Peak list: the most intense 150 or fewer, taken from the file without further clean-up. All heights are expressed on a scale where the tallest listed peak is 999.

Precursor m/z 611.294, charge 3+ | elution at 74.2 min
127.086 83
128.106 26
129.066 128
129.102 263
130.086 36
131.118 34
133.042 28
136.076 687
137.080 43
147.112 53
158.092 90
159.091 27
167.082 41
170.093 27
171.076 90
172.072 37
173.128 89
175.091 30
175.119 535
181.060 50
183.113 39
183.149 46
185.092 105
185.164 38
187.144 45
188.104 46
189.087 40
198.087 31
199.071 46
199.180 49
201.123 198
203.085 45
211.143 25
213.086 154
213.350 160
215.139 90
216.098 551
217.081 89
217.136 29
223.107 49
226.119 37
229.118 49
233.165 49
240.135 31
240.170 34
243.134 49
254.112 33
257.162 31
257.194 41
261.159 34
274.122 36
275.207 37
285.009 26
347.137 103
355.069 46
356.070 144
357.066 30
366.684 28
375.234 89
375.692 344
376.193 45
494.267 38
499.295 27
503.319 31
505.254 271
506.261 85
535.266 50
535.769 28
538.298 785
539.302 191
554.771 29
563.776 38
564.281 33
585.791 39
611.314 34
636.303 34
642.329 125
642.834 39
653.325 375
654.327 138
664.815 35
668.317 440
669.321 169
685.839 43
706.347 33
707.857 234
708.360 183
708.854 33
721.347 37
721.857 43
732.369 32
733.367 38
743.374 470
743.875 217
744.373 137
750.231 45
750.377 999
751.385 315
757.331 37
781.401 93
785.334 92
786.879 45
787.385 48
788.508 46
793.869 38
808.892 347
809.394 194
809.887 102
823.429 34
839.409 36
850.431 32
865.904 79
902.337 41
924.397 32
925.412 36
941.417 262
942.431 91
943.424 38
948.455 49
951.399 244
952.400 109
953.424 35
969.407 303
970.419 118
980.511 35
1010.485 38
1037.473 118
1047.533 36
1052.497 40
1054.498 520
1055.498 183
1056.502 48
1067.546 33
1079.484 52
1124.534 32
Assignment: no confident match
Precursor neutral mass: 1830.860 Da

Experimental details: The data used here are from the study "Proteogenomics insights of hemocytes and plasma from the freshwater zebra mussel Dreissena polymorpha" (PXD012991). The sample derives from Dreissena polymorpha. Proteolysis: trypsin. The instrument used was Q Exactive.